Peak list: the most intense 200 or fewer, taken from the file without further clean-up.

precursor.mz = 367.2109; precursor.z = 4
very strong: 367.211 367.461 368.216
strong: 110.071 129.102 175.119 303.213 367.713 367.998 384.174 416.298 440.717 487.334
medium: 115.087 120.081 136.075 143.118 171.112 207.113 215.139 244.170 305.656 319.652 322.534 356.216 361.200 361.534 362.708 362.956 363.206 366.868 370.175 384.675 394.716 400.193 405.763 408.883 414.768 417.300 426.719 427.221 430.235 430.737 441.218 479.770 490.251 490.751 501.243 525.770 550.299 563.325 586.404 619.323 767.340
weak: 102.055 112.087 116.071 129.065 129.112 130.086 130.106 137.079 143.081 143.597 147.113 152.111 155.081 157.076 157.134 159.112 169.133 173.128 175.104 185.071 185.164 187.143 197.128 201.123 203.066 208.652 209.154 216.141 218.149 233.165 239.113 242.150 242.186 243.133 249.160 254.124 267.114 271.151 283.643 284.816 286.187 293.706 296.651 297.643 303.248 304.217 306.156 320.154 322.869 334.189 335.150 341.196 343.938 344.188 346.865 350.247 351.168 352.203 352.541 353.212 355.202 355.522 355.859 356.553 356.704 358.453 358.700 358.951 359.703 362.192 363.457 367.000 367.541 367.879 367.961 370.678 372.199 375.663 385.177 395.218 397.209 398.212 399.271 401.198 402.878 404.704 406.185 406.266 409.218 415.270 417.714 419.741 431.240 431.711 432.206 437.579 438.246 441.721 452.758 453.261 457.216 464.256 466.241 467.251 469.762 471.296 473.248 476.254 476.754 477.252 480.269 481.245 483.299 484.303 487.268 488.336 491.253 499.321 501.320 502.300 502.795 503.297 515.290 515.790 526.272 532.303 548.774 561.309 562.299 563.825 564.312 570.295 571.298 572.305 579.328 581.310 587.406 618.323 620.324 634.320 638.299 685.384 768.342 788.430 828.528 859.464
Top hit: NRETHEIVALKR
Match confidence: 0.99
Mods: none; Elemental formula: C62H108N22O19; Calculated monoisotopic mass: 1464.8161 Da; Precursor mass error: -1.1 ppm; Intensity explained: 57%; Observed mass: 1464.814 Da; Order not shown by the fragments: N1-R2
Peak labels:
102.06 → imm. E
110.07 → imm. H
112.09 → imm. R-NH3
129.11 → imm. R
143.12 → int VA-CO
143.60 → y2-NH3++
152.11 → y2++
171.11 → int VA
175.12 → y1
208.65 → y3++
209.15 → y3++ M+1
215.14 → int EI-CO
216.14 → int EI-CO M+1
239.11 → int TH
242.19 → int LK
243.13 → int EI
244.17 → y4++
254.12 → b2-NH3
271.15 → b2
286.19 → y2-NH3
293.71 → y5++
303.21 → y2
304.22 → y2 M+1
319.65 → b5++
320.15 → b5++ M+1
322.53 → y8+++
322.87 → y8+++ M+1
350.25 → y6++
356.22 → y9+++
356.55 → y9+++ M+1
362.71 → p-H2O++++
362.96 → p-NH3++++
363.21 → p-NH3++++ M+1
363.46 → p-NH3++++ M+2
367.21 → p++++
367.46 → p++++ M+1
367.71 → p++++ M+2
367.96 → p++++ M+3
372.20 → a3
375.66 → b6-NH3++
384.17 → b6++
384.68 → b6++ M+1
385.18 → b6++ M+2
399.27 → y3-NH3
400.19 → b3
401.20 → b3 M+1
405.76 → y7-H2O++
406.27 → y7-H2O++ M+1
414.77 → y7++
415.27 → y7++ M+1
416.30 → y3
417.30 → y3 M+1
431.71 → b7-H2O++
432.21 → b7-NH3++
440.72 → b7++
441.22 → b7++ M+1
441.72 → b7++ M+2
473.25 → a4
481.25 → b8-H2O++
483.30 → y8++
487.33 → y4
488.34 → y4 M+1
490.25 → b8++
490.75 → b8++ M+1
491.25 → b8++ M+2
501.24 → b4
525.77 → b9++
526.27 → b9++ M+1
586.40 → y5
587.41 → y5 M+1
638.30 → b5
767.34 → b6
768.34 → b6 M+1
828.53 → y7

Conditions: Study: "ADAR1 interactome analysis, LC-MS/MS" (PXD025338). The sample was sourced from Homo sapiens. Sample details: strain: HEK-293T; material: cells. Proteins were digested with trypsin. Peptides were fragmented with HCD and the spectra were recorded on Q Exactive.